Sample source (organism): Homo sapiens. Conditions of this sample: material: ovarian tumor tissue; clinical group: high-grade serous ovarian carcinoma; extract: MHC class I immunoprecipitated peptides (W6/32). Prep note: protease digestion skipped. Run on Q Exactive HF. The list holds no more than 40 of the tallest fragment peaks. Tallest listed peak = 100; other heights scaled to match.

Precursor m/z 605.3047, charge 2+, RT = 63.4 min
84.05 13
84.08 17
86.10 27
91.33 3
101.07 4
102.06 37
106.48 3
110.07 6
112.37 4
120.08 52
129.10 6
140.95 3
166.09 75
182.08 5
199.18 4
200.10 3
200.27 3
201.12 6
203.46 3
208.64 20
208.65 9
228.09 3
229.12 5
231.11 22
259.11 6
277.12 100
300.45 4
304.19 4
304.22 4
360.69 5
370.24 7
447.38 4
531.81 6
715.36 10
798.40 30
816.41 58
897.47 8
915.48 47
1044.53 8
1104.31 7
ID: KQITEDTVEF
Confidence: 99%
Mods: none
Formula: C53H84N12O20
Theoretical neutral mass: 1208.5925 Da
Precursor mass error: +2.0 ppm
Cleavages seen: 5 of 9
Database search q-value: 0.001
From protein: ATP-binding cassette sub-family D member 3 (ABCD3, P28288)
Location: 648-657
Protein's organism: Homo sapiens
Fragment matches: 277.12 y_2-18, 166.09 y_1, 816.41 b_7, 120.08 immonium F, 915.48 b_8, 102.06 immonium E, 798.40 b_7-18, 86.10 immonium L/I, 84.08 immonium K-17, 84.05 immonium E-18, 715.36 b_6, 897.47 b_8-18, 1044.53 b_9, 370.24 b_3, 201.12 internal TV, 229.12 internal VE, 101.07 immonium Q